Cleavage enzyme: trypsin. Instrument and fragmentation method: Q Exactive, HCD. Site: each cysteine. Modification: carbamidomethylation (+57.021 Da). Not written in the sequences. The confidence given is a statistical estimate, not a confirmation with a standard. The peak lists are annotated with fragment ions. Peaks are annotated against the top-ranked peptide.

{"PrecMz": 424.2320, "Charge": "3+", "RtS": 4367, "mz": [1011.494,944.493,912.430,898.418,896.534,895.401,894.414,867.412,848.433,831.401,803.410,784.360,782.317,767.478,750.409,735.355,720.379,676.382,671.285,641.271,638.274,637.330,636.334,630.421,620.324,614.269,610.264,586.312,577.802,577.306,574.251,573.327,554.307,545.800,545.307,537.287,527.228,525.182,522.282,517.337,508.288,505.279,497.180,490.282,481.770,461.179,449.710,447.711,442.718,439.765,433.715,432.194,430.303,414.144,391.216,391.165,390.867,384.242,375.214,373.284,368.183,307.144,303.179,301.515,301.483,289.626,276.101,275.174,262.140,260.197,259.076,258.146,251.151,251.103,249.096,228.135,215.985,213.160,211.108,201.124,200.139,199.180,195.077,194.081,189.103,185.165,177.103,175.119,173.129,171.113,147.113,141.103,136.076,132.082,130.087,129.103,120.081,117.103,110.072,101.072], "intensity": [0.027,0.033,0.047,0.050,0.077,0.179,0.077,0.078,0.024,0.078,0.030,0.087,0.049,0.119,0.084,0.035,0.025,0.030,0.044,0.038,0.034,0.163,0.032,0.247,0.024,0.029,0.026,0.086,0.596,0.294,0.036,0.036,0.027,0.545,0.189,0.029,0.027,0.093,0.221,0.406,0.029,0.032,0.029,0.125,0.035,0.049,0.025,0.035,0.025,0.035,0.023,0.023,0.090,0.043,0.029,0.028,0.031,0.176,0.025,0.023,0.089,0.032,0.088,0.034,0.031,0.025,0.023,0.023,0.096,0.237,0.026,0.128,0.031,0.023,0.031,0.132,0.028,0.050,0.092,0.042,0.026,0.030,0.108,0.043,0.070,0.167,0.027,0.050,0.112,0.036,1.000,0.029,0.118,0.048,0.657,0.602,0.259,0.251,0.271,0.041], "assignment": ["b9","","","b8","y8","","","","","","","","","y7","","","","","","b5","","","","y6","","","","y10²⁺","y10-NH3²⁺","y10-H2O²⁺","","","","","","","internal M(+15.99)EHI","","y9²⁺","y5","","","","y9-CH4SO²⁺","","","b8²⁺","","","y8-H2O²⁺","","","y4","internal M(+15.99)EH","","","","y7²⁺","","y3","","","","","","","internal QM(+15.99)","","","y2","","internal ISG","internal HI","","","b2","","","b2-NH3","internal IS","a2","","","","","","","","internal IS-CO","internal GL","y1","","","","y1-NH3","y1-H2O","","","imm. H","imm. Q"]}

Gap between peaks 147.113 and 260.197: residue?
The gap amounts to 113.084; the matching residue is leucine or isoleucine (L/I) at residue mass 113.084.

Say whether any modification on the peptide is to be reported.
Yes, the peptide carries oxidation on M3.

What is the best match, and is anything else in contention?
VQM(+15.99)EHISGLIK (0.99)